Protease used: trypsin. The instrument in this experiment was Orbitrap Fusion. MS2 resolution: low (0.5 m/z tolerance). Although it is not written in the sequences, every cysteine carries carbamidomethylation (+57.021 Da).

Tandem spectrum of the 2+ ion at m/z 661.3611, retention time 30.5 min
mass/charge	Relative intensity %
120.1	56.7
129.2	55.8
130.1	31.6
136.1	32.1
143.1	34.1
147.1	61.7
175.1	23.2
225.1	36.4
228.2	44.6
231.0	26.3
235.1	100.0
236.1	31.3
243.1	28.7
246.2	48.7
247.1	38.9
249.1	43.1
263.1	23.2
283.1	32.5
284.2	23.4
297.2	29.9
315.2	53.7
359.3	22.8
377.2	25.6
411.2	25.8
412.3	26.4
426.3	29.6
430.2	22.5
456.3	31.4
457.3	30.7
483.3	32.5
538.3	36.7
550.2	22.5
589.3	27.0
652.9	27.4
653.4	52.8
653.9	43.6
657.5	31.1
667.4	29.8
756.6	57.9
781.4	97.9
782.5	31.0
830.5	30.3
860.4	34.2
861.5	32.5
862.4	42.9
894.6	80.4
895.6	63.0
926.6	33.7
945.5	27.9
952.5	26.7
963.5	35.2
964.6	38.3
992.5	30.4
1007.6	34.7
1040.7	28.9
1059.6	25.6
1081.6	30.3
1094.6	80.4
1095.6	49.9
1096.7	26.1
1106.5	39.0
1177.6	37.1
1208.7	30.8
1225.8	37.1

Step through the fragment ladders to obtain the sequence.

The precursor has m/z 661.3611 and charge 2+, which gives a neutral mass of 1320.708 Da.

y fragments, read from the C-terminus, starting with one water and one proton (19.018):
y1 175.1: +156.1 = R
y(n) 538.3: +363.2 = a stretch that the mass alone does not identify
y(n) 667.4: +129.1 = E
y(n) 781.4: +114.0 = N
y(n) 894.6: +113.2 = L/I
y(n) 1007.6: +113.0 = L/I
y(n) 1094.6: +87.0 = S
y(n) 1208.7: +114.1 = N
Mass difference, last y ion to MH+: 113.0 = L/I

b series | from N-terminus | start H+ (1.007):
b2 228.2: +227.2 = a gap, perhaps A + R, or K/Q + V, or L/I + N
b3 315.2: +87.0 = S

The steps fix LNSLLNE[gap 363.2]R, where a mass stands for residues that they leave open. Any L could be I.

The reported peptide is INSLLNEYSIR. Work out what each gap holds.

363.2 Da is YSI, whose residues add up to 363.179.
Its calculated mass is 1320.704 Da, and the precursor gives 1320.708.

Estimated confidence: 99%
Peak annotations:
imm(Y) 136.1
y1 175.1
b2 228.2
b3-18 297.2
b3 315.2
b4-17 411.2
y4 538.3
y5 667.4
y6 781.4
y6 M+1 782.5
y7 894.6
y8 1007.6
y9 1094.6
y9 M+1 1095.6
y10 1208.7